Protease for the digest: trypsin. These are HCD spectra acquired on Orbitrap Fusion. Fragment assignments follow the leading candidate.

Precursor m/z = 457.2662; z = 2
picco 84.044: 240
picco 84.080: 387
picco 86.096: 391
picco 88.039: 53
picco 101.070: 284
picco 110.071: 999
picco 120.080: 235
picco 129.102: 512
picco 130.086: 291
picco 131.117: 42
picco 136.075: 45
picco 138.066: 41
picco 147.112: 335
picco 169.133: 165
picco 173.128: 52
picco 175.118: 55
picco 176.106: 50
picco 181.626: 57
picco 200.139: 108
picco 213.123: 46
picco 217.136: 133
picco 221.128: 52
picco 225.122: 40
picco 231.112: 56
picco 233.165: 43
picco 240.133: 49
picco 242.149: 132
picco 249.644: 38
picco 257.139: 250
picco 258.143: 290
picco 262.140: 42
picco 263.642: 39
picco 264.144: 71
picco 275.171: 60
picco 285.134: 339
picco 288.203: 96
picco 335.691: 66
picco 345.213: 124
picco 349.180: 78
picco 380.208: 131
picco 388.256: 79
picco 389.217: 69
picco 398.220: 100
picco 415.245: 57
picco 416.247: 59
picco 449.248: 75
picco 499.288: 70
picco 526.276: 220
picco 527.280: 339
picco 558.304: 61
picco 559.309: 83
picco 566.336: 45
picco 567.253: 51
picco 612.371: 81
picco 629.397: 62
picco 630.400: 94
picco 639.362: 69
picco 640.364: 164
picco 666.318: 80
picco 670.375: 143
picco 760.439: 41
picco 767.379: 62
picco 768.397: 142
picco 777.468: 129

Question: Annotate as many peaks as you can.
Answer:
  147.112 y1 +K
  275.171 y2 +Q
  388.256 y3 +L
  629.397 y5 +LQ
  285.134 b2 +HF
  398.220 b3 +L
  526.276 b4 +Q
  263.642 b4++
  639.362 b5 +L
  129.102 y1-H2O
  130.086 y1-NH3
  258.143 y2-NH3
  499.288 y4-NH3
  612.371 y5-NH3
  380.208 b3-H2O
  257.139 a2
  242.149 LQ internal
  389.217 FLQ internal
  84.044 immonium Q-NH3
  84.080 immonium K-NH3
  86.096 immonium L/I
  101.070 immonium Q
  110.071 immonium H
  120.080 immonium F

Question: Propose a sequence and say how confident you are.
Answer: HFLQLQK
ID confidence: 99%
Also possible: none close

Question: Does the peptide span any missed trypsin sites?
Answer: It has none.

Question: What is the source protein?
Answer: Stomatal closure-related actin-binding protein 1 (SCAB1, O48791), residues 259 to 265 (other genes whose proteins hold it: 2).

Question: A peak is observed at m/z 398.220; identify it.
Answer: The peak at m/z 398.220 comes from b3, that is, the first 3 residues (HFL), charge 1+.